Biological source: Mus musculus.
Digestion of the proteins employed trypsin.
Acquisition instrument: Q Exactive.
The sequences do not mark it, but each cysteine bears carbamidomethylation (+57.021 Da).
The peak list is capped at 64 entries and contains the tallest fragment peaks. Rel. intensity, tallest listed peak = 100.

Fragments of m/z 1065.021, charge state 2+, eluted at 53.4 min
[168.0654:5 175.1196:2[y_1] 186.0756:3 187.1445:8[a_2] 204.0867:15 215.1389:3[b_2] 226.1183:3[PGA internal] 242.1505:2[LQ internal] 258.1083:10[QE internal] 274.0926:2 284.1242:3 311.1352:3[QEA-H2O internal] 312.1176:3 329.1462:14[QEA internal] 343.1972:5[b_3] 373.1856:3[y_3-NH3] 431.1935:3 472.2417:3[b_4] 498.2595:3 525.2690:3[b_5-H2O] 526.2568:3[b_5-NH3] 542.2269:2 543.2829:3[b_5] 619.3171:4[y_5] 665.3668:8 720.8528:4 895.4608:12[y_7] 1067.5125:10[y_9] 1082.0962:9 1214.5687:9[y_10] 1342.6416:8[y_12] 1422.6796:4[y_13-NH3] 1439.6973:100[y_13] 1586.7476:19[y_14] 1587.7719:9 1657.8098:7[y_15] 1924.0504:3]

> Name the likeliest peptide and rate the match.
TLQEAFPGAFGDLYTQNTR
Est. probability: 99%

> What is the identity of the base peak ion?
m/z 1439.6973 corresponds to y_13, i.e. the last 13 residues (PGAFGDLYTQNTR), charge 1+.

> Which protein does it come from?
Glypican-1 (Gpc1, Q9QZF2), residues 121 to 139.

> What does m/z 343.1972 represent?
m/z 343.1972 is labelled b_3, which refers to the first 3 residues (TLQ), charge 1+.